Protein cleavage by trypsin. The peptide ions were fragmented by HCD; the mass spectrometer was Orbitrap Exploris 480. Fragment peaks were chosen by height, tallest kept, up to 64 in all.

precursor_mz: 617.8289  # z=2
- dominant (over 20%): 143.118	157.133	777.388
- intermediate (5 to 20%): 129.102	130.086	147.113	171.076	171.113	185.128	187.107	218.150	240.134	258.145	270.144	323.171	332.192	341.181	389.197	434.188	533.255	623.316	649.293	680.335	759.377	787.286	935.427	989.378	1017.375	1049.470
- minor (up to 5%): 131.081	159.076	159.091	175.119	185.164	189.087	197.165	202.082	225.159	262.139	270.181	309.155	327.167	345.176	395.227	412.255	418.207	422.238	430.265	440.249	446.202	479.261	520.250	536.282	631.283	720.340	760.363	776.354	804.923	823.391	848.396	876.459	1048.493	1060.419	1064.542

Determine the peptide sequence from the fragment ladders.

The precursor m/z of 617.8289 at charge 2+ translates to a neutral mass of 1233.643 Da.

For the y series, read from the C-terminus and start from water plus a proton (19.018):
y1 147.113: +128.095 = K
y3 332.192: +185.079 = a gap, perhaps A + N, or G + Q
y4 479.261: +147.069 = F
y5 536.282: +57.021 = G
y6 623.316: +87.034 = S
y7 680.335: +57.019 = G
y8 777.388: +97.053 = P
y9 876.459: +99.071 = V
y11 1064.542: +188.083 = a gap, perhaps S + T
End of the y ladder to MH+: 170.11 = a gap, perhaps A + V, or G + L/I

b ladder, starting at 1.007 for a proton, read from the N-terminus:
b2 171.113: +170.106 = a gap, perhaps A + V, or G + L/I
b3 258.145: +87.032 = S

Across the two ladders, b 258.145 to the complement of y 876.459: 101.05 = T

So far the sequence reads {170.106}STVPGSGF{185.079}K, with masses in place of the unread parts.

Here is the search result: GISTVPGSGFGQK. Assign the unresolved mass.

GI weighs 170.106, for the gap of 170.106.
GQ weighs 185.080, for the gap of 185.079.
Whole peptide: calculated 1233.635 Da, measured 1233.643.

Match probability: 90%
Annotated peaks:
* 777.39 = y8
* 143.12 = a2
* 171.11 = b2
* 341.18 = b4-H2O
* 147.11 = y1
* 129.10 = y1-H2O
* 389.20 = y8++
* 680.34 = y7
* 171.08 = int(ST-H2O)
* 332.19 = y3
* 130.09 = y1-NH3
* 759.38 = y8-H2O
* 623.32 = y6
* 258.15 = b3
* 240.13 = b3-H2O
* 760.36 = y8-NH3
* 876.46 = y9
* 440.25 = b5-H2O
* 536.28 = y5
* 189.09 = int(ST)
* 1064.54 = y11
* 202.08 = int(GSG)
* 479.26 = y4
* 446.20 = int(PGSGF)